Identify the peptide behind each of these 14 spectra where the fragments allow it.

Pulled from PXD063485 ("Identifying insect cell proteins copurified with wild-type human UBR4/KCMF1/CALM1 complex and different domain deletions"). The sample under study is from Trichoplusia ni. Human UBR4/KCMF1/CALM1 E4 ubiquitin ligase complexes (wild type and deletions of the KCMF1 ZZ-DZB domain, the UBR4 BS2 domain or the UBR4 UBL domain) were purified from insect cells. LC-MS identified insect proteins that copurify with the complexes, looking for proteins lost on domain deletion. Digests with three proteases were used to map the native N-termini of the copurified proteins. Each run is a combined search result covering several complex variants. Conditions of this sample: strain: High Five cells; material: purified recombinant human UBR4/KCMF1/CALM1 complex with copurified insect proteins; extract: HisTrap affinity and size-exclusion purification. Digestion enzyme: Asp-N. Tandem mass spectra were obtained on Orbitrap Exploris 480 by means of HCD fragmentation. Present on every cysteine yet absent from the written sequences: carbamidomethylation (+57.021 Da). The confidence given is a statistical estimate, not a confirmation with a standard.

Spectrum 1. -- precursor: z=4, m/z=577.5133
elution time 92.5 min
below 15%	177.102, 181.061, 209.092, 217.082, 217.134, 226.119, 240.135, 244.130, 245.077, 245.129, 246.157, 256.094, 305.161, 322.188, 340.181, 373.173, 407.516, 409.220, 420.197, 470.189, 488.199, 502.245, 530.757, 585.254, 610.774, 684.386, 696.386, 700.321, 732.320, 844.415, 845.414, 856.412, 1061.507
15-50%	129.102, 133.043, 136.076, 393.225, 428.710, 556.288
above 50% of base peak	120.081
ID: no confident match

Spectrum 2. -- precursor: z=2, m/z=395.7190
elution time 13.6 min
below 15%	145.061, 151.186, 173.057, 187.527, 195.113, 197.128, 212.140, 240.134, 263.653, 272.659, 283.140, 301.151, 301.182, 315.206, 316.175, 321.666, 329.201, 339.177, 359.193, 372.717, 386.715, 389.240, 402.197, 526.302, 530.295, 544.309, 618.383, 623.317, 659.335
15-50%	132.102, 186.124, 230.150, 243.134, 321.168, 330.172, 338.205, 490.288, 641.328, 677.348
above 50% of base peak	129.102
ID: DGKTKEL
Confidence in the match: 0.95
Also possible: none close
Peak labels:
132.102	y1
145.061	a2
173.057	b2
186.124	GK internal
212.140	KT-H2O internal
230.150	KT internal
243.134	y2-H2O
283.140	b3-H2O
301.151	b3
301.182	y5-NH3++
321.168	b6-H2O++
329.201	y6-H2O++
330.172	b6++
338.205	y6++
359.193	TKE internal
386.715	parent-H2O++
389.240	y3
402.197	b4
490.288	y4
530.295	b5
618.383	y5
641.328	b6-H2O
659.335	b6

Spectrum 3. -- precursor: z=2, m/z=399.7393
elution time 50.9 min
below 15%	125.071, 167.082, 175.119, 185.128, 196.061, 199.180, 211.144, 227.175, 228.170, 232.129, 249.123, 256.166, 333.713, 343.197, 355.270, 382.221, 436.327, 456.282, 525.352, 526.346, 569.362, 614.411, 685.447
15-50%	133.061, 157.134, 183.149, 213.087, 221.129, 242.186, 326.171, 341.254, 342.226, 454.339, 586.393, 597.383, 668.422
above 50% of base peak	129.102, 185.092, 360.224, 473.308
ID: DPLIKVN
Confidence in the match: 0.98
Also possible: none close
Peak labels:
133.061	y1
183.149	PL-CO internal
185.092	a2
199.180	LI-CO internal
211.144	PL internal
213.087	b2
227.175	LI internal
228.170	KV internal
232.129	y2
242.186	IK internal
326.171	b3
333.713	b6++
341.254	IKV internal
342.226	y6++
343.197	y3-NH3
355.270	LIK internal
360.224	y3
454.339	LIKV internal
456.282	y4-NH3
473.308	y4
569.362	y5-NH3
586.393	y5

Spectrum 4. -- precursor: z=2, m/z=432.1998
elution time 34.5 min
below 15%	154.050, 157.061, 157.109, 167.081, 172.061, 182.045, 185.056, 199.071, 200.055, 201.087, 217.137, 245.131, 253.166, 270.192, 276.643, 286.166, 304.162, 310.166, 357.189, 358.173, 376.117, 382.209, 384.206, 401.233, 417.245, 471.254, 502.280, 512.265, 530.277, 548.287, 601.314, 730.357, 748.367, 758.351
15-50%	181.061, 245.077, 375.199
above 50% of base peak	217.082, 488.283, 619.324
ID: DEMIREA
Confidence in the match: 0.85
Also possible: DEMLREA, 0.05
Peak labels (first sequence):
201.087	y2-H2O
217.082	a2
217.137	MI-CO internal
245.077	b2
245.131	MI internal
270.192	IR internal
310.166	y5++
357.189	y3-H2O
358.173	y3-NH3
375.199	y3
376.117	b3
401.233	MIR internal
471.254	y4-NH3
488.283	y4
530.277	EMIR internal
601.314	y5-H2O
619.324	y5
730.357	y6-H2O
748.367	y6

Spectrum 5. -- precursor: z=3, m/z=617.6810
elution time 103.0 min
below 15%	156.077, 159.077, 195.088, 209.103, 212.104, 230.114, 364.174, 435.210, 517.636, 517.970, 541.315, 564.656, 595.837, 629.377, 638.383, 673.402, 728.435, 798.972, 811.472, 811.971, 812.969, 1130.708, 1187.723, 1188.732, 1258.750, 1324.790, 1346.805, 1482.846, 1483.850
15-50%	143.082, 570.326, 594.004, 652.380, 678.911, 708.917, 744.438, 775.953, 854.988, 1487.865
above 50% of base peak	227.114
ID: unidentified

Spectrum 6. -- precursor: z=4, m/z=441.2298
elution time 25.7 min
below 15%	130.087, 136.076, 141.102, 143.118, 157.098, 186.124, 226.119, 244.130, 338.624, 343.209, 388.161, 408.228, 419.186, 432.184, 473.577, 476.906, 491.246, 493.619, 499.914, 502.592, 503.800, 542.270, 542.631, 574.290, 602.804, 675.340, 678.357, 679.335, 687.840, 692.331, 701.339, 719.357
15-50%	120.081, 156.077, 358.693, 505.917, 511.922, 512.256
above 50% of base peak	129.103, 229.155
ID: DKSKDSDRSKTTPSPL
Confidence in the match: 0.80
Also possible: none close
Peak labels:
226.119	b2-H2O
229.155	y2
244.130	b2
358.693	y13++++
511.922	b14+++
512.256	b14+++ 13C
574.290	b5
675.340	b12++

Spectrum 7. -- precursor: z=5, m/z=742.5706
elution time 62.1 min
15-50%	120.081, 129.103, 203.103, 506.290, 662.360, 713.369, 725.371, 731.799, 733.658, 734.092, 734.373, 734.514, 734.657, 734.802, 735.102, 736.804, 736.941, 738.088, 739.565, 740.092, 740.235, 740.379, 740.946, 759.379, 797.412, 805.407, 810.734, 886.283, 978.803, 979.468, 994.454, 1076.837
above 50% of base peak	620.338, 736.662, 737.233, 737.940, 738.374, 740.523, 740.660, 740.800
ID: DRRKSTPAVPMPQEKFSSEEEFDQNISAKSNR
Confidence in the match: 0.60
Also possible: none close
Peak labels:
120.081	imm F
506.290	b9++
620.338	b11++
662.360	y6
797.412	b14++
810.734	b21+++
978.803	b25+++
994.454	y17++

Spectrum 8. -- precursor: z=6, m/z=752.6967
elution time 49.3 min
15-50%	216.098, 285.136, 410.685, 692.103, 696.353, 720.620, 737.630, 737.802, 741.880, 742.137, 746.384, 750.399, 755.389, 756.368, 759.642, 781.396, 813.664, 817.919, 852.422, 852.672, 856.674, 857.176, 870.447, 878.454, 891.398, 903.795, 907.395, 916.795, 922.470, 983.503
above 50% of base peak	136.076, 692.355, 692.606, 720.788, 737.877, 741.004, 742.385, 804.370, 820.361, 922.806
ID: no confident match

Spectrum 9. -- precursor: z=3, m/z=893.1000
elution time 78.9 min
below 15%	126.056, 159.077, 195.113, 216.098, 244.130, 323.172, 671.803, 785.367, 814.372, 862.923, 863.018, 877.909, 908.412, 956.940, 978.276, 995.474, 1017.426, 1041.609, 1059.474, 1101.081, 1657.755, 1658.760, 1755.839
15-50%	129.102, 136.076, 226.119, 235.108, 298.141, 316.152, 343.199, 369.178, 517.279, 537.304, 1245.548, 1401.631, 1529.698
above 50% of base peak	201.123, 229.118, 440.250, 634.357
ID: DLSAGAGAGVWGAAGDAHHNVEPPPPQV
Confidence in the match: 0.90
Also possible: none close
Peak labels:
159.077	SA internal
195.113	PP internal
201.123	a2
216.098	SAG internal
226.119	PQ internal
229.118	b2
298.141	b3-H2O
316.152	b3
323.172	PPQ internal
343.199	y3
369.178	b4-H2O
440.250	y4
517.279	PPPPQ internal
537.304	y5
634.357	y6
908.412	b20++

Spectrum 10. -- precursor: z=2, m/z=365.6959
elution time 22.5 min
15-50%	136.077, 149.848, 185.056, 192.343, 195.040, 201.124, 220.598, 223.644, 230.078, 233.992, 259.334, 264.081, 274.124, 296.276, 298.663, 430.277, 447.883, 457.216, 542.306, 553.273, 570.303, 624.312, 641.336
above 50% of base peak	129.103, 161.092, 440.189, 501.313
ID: DNARLAA
Confidence in the match: 0.90
Also possible: none close
Peak labels:
161.092	y2
220.598	b4-NH3++
230.078	b2
430.277	y4
440.189	b4-NH3
457.216	b4
501.313	y5
542.306	a5
553.273	b5-NH3
570.303	b5
624.312	b6-NH3
641.336	b6

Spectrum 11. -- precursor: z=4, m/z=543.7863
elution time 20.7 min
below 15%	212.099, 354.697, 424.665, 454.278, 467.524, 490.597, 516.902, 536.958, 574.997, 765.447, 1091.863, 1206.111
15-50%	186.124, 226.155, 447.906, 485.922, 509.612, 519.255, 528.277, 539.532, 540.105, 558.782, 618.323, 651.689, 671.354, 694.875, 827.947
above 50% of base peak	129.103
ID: DDKAKEAKETPKNVVKNGNS
Confidence in the match: 0.90
Also possible: none close
Peak labels:
447.906	b12+++
485.922	b13+++
519.255	y5
539.532	parent-NH3++++
558.782	b10++
618.323	y6
651.689	b18+++
671.354	b12++

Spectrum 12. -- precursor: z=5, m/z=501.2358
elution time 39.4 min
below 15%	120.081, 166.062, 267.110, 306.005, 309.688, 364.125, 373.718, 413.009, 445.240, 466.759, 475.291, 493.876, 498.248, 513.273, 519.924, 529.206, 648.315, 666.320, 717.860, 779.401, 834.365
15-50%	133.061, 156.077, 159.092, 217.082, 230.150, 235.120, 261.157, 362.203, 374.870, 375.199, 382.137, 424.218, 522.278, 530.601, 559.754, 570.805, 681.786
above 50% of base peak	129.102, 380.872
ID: no confident match

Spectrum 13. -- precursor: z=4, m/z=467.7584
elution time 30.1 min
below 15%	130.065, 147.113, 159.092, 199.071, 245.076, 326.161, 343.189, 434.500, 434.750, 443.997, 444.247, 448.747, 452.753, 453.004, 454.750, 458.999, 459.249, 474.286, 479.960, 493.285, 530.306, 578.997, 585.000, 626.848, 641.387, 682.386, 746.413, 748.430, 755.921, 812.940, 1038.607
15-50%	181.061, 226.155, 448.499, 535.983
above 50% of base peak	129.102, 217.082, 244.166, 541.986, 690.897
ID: DEWRPAERVTQKKPK
Confidence in the match: 0.90
Also possible: none close
Peak labels:
129.102	y1-H2O
147.113	y1
159.092	imm W
217.082	a2
226.155	y2-H2O
244.166	y2
245.076	b2
479.960	y12+++
541.986	y13+++
585.000	y14+++
641.387	y11++

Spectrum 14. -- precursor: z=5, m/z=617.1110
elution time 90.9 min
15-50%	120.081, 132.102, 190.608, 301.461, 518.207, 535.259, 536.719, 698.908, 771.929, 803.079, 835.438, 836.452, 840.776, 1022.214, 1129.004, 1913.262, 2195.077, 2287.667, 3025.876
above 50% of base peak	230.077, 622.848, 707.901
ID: DNFWLSRAEYQEQGISCLRKLGPRAS
Confidence in the match: 0.60
Also possible: none close
Peak labels:
120.081	imm F
230.077	b2
622.848	y11++
707.901	y13++
771.929	y14++
836.452	y15++